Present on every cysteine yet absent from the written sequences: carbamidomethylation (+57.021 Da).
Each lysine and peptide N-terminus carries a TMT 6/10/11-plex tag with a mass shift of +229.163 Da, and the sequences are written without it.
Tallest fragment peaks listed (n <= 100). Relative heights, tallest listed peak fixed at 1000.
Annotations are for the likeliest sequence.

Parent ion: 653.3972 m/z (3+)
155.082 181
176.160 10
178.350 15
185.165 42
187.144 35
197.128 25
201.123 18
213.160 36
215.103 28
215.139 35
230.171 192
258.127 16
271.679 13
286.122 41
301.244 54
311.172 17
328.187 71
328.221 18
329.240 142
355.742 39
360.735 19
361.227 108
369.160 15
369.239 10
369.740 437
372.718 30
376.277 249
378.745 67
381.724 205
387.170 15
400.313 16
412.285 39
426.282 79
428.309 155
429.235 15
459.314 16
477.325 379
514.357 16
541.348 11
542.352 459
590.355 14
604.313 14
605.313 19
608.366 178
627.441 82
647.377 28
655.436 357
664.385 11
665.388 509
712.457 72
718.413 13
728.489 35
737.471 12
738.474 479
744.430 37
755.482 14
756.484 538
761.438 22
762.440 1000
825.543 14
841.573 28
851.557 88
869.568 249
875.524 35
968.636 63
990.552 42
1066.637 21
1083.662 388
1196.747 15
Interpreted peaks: 155.082 int PG; 185.165 int LV-CO; 187.144 int LT-CO; 197.128 int LT-H2O; 213.160 int LV; 215.103 int VD; 215.139 int LT; 230.171 cleaved tag; 286.122 int PGM; 301.244 a1; 328.187 int LVD; 328.221 int LTL; 329.240 b1; 372.718 y5-H2O++; 376.277 y1; 381.724 y5++; 387.170 int PGMT; 400.313 a2; 428.309 b2; 429.235 int TLVD; 459.314 y2-H2O; 477.325 y2; 514.357 a3; 542.352 b3; 590.355 y3-H2O; 608.366 y3; 627.441 a4; 647.377 y4-H2O; 655.436 b4; 665.388 y4; 728.489 a5; 738.474 b5-H2O; 744.430 y5-H2O; 756.484 b5; 762.440 y5; 841.573 a6; 851.557 b6-H2O; 869.568 b6; 875.524 y6; 968.636 b7; 990.552 y7; 1066.637 b8-NH3; 1083.662 b8; 1196.747 b9
Interpretation: VVNLTLVDLPGMTK
Assignment confidence: confident, 99%
Molecular formula: C83[13C]8H158N18[15N]2O24S | Monoisotopic mass: 1957.1688 Da | Explained intensity: 86% | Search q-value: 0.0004 | Neutral mass: 1957.170 Da | Termini: one end was not made by the enzyme

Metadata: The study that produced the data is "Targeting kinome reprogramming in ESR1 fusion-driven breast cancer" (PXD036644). The study's record names Homo sapiens and Mus musculus. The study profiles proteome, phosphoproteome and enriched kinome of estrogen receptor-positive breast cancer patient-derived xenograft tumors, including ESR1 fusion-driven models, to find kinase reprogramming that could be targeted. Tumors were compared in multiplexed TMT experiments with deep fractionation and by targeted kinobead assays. The sample: material: patient-derived xenograft tumor; clinical group: ER-positive breast cancer; fraction: 04. The protease here was trypsin. Instrument: LTQ Orbitrap (fragmentation by HCD).